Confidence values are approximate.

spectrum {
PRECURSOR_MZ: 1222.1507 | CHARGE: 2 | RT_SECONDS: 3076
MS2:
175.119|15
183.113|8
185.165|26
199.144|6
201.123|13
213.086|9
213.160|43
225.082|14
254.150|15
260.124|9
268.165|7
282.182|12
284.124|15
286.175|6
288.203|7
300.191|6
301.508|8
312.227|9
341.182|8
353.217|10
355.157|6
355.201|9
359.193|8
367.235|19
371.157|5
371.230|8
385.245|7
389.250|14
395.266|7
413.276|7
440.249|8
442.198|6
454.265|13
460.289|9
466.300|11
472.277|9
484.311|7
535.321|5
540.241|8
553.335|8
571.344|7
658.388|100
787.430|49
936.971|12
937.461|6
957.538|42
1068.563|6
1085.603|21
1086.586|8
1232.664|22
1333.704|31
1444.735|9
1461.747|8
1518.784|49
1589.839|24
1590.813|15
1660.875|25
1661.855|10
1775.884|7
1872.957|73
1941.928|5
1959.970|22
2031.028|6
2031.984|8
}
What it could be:
- IVVTASPDAAGQTFQGIEPTATIR - fairly high, 85%
- IVVTASPDAAGQTFQGIEPTATLR - very low, 15%
I/L variants: identical fragment masses.
Modified residues: none | Precursor mass error: +4.7 ppm | Share of listed intensity explained: 81% | Cleavages seen: 20 of 23 | Observed mass: 2442.287 Da
Peaks accounted for under the best match: 175.12 y1, 183.11 VT-H2O internal, 185.17 a2, 199.14 VV internal, 201.12 VT internal, 213.09 PD internal, 213.16 b2, 260.12 TAS internal, 268.17 ATI-H2O internal, 282.18 VVT-H2O internal, 284.12 PDA internal, 286.18 ATI internal, 288.20 y2, 300.19 VVT internal, 312.23 b3, 359.19 VTAS internal, 371.16 ASPD internal, 371.23 VVTA internal, 389.25 y3, 395.27 b4-H2O, 413.28 b4, 460.29 y4, 466.30 b5-H2O, 484.31 b5, 540.24 PDAAGQ internal, 553.34 b6-H2O, 571.34 b6, 658.39 y6, 787.43 y7, 936.97 y18^2+, 957.54 y9, 1068.56 y10-NH3, 1085.60 y10, 1232.66 y11, 1333.70 y12, 1444.74 y13-NH3, 1461.75 y13, 1518.78 y14, 1589.84 y15, 1660.88 y16, 1775.88 y17, 1872.96 y18, 1959.97 y19, 2031.03 y20

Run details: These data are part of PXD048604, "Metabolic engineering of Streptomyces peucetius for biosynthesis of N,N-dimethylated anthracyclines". Source species: Streptomyces peucetius subsp. caesius. The enzyme used for digestion was trypsin. Instrument: Q Exactive HF (fragmentation by HCD).